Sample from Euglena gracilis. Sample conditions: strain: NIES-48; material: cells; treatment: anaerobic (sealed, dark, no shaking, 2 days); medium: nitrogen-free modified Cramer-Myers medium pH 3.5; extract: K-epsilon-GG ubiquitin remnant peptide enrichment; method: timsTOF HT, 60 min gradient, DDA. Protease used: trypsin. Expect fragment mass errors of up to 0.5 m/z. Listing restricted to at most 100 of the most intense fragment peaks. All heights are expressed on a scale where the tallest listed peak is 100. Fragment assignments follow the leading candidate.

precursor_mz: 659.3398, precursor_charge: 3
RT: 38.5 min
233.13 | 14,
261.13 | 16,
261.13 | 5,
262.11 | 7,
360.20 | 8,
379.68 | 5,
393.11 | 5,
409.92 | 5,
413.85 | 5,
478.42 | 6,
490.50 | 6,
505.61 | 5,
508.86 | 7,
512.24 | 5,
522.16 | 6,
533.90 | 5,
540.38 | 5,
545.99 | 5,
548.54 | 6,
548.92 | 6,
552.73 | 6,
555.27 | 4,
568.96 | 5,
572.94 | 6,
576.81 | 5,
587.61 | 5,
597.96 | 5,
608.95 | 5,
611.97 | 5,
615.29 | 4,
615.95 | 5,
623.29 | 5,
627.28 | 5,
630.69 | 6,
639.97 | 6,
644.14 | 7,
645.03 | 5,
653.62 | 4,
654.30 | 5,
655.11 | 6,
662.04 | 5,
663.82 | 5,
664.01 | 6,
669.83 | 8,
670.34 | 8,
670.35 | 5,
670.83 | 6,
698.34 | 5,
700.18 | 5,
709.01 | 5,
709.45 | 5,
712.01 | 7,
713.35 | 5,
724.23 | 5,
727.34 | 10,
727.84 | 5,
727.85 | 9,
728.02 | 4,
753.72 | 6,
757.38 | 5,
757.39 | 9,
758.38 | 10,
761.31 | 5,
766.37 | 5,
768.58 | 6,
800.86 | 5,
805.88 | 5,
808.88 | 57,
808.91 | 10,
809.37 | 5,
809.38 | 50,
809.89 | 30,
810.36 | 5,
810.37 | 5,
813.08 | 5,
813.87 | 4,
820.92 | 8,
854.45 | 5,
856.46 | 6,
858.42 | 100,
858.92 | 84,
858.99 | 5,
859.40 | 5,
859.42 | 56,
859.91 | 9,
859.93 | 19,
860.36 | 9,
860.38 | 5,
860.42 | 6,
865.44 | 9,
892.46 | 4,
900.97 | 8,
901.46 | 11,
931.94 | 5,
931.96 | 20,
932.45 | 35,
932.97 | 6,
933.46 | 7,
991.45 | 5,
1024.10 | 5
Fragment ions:
| m/z | ion |
|---|---|
| 757.39 | y7 |
| 856.46 | y8 |
| 670.34 | y12²⁺ |
| 727.34 | y13²⁺ |
| 808.88 | y14²⁺ |
| 858.92 | y15²⁺ |
| 932.45 | y16²⁺ |
| 261.13 | b2 |
| 360.20 | b3 |
| 233.13 | a2 |
Likeliest peptide: LFVYDNRPDVPGVELDK
Match probability: 98%
Elemental formula: C90H138N22O28
Error: -3.8 ppm
Matched intensity: 25%
Stretches of unproven order: N6-D9, P11-K17